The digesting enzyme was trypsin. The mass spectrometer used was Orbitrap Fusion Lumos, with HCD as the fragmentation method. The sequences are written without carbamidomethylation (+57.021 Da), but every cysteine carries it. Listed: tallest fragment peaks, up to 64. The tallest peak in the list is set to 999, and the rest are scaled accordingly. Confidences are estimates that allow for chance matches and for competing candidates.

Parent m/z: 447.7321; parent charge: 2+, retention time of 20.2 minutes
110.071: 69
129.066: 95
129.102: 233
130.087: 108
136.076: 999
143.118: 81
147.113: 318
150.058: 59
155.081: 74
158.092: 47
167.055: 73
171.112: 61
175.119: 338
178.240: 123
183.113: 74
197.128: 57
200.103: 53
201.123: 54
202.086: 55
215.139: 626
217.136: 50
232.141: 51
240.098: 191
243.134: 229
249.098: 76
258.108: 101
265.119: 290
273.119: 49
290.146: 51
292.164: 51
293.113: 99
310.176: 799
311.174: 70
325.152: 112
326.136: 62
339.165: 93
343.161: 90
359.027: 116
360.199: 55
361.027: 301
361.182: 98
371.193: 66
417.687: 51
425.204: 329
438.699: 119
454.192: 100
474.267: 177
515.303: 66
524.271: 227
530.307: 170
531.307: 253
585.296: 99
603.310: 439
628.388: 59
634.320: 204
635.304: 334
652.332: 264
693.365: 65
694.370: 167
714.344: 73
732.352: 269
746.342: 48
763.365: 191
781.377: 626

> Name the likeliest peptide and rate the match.
IEQVDYK - secure

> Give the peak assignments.
136.076 → Y immonium
310.176 → y2
781.377 → y6
215.139 → a2
635.304 → y5-NH3
425.204 → y3
147.113 → y1
652.332 → y5
129.102 → y1-H2O
243.134 → b2
524.271 → y4
634.320 → y5-H2O
763.365 → y6-H2O
240.098 → int(EQ-H2O)
130.087 → y1-NH3
258.108 → int(EQ)
343.161 → int(QVD)
371.193 → b3
292.164 → y2-H2O
Another precursor seems to contribute: AGAYGIQGR (2+, m/z 446.73): b2 129.066, y1 175.119, b3 200.103, y2 232.141, y3 360.199, y5 530.307, y6 693.365